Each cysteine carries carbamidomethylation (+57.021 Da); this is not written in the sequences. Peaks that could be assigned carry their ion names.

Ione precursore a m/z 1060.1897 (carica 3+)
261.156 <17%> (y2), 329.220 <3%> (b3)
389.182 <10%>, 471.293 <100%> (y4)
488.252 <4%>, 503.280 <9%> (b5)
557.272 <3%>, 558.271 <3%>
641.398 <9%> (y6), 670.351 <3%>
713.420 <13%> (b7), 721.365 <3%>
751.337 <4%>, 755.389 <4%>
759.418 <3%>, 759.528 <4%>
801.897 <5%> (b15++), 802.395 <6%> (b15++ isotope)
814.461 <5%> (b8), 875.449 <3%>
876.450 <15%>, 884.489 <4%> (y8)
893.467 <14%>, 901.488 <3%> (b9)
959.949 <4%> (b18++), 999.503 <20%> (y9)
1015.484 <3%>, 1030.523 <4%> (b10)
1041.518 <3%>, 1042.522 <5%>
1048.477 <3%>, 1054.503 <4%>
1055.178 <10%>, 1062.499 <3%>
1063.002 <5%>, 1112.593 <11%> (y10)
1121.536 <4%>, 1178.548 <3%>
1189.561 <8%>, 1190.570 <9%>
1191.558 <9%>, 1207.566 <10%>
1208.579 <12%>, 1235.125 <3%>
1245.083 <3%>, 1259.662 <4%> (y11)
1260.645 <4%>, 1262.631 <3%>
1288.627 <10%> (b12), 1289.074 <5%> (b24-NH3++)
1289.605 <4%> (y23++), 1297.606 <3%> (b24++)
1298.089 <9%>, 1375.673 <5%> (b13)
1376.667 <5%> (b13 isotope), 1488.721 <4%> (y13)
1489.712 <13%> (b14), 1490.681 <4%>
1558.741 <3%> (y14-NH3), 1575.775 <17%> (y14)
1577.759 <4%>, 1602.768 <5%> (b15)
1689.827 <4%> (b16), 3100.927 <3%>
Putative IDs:
- KVTSSPITSEEESNLSNDFIDENGLPINK picked at isotope +1: 0.90
Theoretical neutral mass: 3176.5361 Da
Matched intensity: 60%
Backbone bonds with an ion: 20 of 28
Taxon: Homo sapiens
Measured neutral mass: 3177.547 Da (M+1 peak)

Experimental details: Species: Homo sapiens. The sample: strain: U2OS; treatment: hydroxyurea; time: 24 h; extract: His10-SUMO-2 conjugate purification (denaturing). The protease used was trypsin. Tandem mass spectra were obtained by HCD.